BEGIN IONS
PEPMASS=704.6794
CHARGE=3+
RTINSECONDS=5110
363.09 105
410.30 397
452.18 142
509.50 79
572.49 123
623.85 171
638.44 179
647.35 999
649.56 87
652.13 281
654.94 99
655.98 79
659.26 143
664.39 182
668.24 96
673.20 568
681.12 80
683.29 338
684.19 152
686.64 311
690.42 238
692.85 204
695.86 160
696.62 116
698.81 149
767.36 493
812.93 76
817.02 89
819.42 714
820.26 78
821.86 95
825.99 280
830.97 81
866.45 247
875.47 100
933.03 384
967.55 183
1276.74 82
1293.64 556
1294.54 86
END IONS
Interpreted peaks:
* 363.09 = b3
* 410.30 = b5^2
* 452.18 = y3
* 623.85 = b9^2
* 638.44 = y11-H2O^2
* 647.35 = y11^2
* 664.39 = b10-H2O^2
* 673.20 = b10^2
* 698.81 = precursor-H2O^3
* 767.36 = y6
* 817.02 = y12-H2O^2
* 819.42 = b5
* 820.26 = b5 iso1
* 821.86 = b13-H2O^2
* 825.99 = y12^2
* 830.97 = b13^2
* 866.45 = y7
* 875.47 = y13^2
* 933.03 = y14^2
* 967.55 = y8
* 1293.64 = y11
* 1294.54 = y11 iso1
Candidate: SC[+57.0215]DVK[+229.1629]PNDTVDSLYNR (prob. 99%)
Error: +0.4 ppm
Bond coverage: 8 of 15
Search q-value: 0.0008
From protein: Mitochondrial 10-formyltetrahydrofolate dehydrogenase (Aldh1l2, Q8K009)
Location: 173-188
Organism: Mus musculus
Measured neutral mass: 2111.016 Da
Residues whose order the peaks leave open: S1-C2, P6-D8, D11-L13, Y14-R16

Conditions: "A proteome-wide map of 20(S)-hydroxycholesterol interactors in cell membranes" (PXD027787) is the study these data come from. Source species: Mus musculus. Experimental condition: strain: NIH3T3; material: cell lysate; extract: biotinylated 20(S)-hydroxycholesterol probe pulldown; method: TMT6plex labelling, real-time search. The proteins underwent trypsin digestion. For these spectra the fragmentation method was CID. Low-resolution MS/MS; allow 0.5 m/z on fragment masses.